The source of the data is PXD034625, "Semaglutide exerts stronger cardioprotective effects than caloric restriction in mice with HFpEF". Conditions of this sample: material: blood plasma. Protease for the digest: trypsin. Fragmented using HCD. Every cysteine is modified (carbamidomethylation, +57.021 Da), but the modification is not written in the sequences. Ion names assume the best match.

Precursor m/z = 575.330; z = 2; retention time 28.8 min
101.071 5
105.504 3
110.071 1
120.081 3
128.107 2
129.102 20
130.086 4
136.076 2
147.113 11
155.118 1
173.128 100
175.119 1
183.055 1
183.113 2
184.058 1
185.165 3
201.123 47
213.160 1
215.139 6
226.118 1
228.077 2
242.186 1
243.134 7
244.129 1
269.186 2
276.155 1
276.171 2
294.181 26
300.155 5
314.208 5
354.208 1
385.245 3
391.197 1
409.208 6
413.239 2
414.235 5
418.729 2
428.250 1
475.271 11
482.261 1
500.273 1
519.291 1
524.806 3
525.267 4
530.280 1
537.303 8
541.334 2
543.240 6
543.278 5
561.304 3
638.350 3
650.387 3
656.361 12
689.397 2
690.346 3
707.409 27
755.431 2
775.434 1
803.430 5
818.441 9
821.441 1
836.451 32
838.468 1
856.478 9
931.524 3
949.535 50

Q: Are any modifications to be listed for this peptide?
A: None.

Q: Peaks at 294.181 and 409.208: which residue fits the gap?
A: Gap: 115.027 | Match: aspartate (D) | Residue mass: 115.027

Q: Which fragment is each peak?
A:
| m/z | ion |
|---|---|
| 147.113 | y1 +K |
| 294.181 | y2 +F |
| 409.208 | y3 +D |
| 537.303 | y4 +K |
| 650.387 | y5 +L |
| 707.409 | y6 +G |
| 354.208 | y6++ |
| 836.451 | y7 +E |
| 418.729 | y7++ |
| 949.535 | y8 +I |
| 475.271 | y8++ |
| 524.806 | y9++ +V |
| 201.123 | b2 +TV |
| 314.208 | b3 +I |
| 500.273 | b5 +EG |
| 856.478 | b8 +LKD |
| 129.102 | y1-H2O |
| 130.086 | y1-NH3 |
| 276.171 | y2-H2O |
| 391.197 | y3-H2O |
| 519.291 | y4-H2O |
| 689.397 | y6-H2O |
| 818.441 | y7-H2O |
| 931.524 | y8-H2O |
| 183.113 | b2-H2O |
| 482.261 | b5-H2O |
| 838.468 | b8-H2O |
| 173.128 | a2 |
| 185.165 | int(VI-CO) |
| 213.160 | int(VI) |
| 215.139 | int(IE-CO) |
| 242.186 | int(LK) |
| 243.134 | int(IE) |
| 244.129 | int(KD) |
| 300.155 | int(IEG) |
| 413.239 | int(IEGL) |
| 414.235 | int(GLKD) |
| 428.250 | int(EGLK) |
| 120.081 | F immonium |

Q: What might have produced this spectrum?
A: TVIEGLKDFK
Match confidence: very high

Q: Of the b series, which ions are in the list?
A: b2, b3, b5 and b8.

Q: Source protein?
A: Complement component C8 alpha chain (C8a, Q8K182), residues 531 to 540.

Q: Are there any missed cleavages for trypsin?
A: n = 1; after K7.